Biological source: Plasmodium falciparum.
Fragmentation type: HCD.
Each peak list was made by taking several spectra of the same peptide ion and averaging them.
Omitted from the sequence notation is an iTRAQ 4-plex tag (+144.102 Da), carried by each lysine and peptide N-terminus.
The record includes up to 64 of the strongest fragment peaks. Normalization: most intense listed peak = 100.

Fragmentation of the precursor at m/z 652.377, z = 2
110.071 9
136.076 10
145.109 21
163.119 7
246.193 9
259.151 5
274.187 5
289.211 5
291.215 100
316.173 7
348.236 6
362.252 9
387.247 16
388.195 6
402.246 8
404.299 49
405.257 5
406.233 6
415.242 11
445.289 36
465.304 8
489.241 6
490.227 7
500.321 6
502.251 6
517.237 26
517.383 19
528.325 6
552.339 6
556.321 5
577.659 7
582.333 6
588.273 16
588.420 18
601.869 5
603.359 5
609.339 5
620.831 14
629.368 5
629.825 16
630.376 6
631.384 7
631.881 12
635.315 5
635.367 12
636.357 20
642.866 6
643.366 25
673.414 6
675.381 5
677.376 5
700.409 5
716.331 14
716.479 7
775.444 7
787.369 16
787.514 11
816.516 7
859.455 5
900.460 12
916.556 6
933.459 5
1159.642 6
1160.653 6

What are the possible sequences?
1. NEEAQALIK: 0.99

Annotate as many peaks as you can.
y1: 291.215
y2: 404.299
y3: 517.383
y4: 588.420
y5: 716.479
y6: 787.514
y7: 916.556
b1: 259.151
b2: 388.195
b3: 517.237
b4: 588.273
b5: 716.331
b6: 787.369
b7: 900.460
y1-17: 274.187
a3: 489.241
p-18^2: 643.366
whole tag: 145.109

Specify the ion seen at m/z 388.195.
The ion b2 gives the peak at m/z 388.195; it corresponds to the first 2 residues (NE), charge 1+.